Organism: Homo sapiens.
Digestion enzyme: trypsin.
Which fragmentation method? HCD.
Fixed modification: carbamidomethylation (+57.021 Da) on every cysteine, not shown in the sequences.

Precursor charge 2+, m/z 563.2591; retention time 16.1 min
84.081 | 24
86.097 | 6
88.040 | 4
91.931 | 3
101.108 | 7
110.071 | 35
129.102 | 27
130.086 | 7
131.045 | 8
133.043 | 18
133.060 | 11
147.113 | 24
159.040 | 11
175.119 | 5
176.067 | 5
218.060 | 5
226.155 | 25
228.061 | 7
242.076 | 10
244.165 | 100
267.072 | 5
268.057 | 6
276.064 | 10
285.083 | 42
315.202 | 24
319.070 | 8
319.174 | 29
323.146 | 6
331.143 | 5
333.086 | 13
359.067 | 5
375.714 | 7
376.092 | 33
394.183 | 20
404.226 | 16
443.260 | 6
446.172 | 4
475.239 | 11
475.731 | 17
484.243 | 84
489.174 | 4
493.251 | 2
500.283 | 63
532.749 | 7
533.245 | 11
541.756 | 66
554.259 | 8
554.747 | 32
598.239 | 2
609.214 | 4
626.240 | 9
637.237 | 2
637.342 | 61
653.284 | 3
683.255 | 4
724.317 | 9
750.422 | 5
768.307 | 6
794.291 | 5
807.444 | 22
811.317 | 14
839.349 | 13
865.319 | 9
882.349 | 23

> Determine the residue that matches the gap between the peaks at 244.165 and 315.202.
A difference of 71.037 is observed; it matches alanine (A), residue mass 71.037.

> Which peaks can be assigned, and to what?
y1 at 147.113, y2 at 244.165, y3 at 315.202, y4 at 443.260, y5 at 500.283, y6 at 637.342, y6++ at 319.174, y7 at 750.422, y7++ at 375.714, y8 at 807.444, y8++ at 404.226, y9++ at 484.243, b1 at 159.040, b2 at 319.070, b3 at 376.092, b4 at 489.174, b5 at 626.240, b6 at 683.255, b7 at 811.317, b8 at 882.349, y1-H2O at 129.102, y1-NH3 at 130.086, y2-H2O at 226.155, y9-NH3++ at 475.731, b7-NH3 at 794.291, b8-NH3 at 865.319, a1 at 131.045, a5 at 598.239, precursor-H2O++ at 554.259, precursor-NH3++ at 554.747, int(CG) at 218.060, int(HGQ) at 323.146, int(CGL) at 331.143, int(HGQA) at 394.183, imm K-NH3 at 84.081, imm L/I at 86.097, imm D at 88.040, imm K at 101.108, imm H at 110.071, imm C(cam) at 133.043

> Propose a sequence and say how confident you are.
[Carbamyl]-DCGLHGQAPK
P(correct): 99%

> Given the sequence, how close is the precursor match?
Referenced to the computed m/z of 563.2589, the error is +0.3 ppm.